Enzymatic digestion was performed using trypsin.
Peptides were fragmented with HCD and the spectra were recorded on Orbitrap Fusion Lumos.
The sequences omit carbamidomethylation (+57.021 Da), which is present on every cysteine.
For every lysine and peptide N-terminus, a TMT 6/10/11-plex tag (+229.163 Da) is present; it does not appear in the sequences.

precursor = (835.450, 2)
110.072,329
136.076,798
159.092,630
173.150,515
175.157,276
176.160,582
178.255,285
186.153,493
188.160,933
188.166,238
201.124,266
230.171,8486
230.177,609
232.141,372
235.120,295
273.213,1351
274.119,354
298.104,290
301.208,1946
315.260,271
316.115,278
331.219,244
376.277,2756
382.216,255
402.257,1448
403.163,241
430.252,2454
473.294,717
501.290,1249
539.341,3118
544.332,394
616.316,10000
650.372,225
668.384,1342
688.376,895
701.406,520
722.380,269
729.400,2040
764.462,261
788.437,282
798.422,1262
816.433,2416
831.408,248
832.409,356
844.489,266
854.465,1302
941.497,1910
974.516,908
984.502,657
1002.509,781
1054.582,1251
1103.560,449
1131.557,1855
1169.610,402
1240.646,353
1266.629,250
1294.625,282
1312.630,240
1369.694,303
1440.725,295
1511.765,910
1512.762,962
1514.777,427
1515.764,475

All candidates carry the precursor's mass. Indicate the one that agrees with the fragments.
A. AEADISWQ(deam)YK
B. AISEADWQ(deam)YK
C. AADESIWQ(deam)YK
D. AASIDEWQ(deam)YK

Pick A, AEADISWQ(deam)YK.

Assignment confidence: 99%
Peak identities: Y immonium at 136.076; W immonium at 159.092; internal-IS at 201.124; tag ion at 230.171; a1 at 273.213; internal-SW at 274.119; internal-EAD-H2O at 298.104; b1 at 301.208; internal-EAD at 316.115; y1 at 376.277; a2 at 402.257; internal-SWQ(deam) at 403.163; b2 at 430.252; a3 at 473.294; b3 at 501.290; y2 at 539.341; b4 at 616.316; y3-H2O at 650.372; y3 at 668.384; a5 at 701.406; b5 at 729.400; a6 at 788.437; b6-H2O at 798.422; b6 at 816.433; y4 at 854.465; y5 at 941.497; a7 at 974.516; b7-H2O at 984.502; b7 at 1002.509; y6 at 1054.582; a8 at 1103.560; b8 at 1131.557; y7 at 1169.610; y8 at 1240.646; a9 at 1266.629; b9 at 1294.625; y9 at 1369.694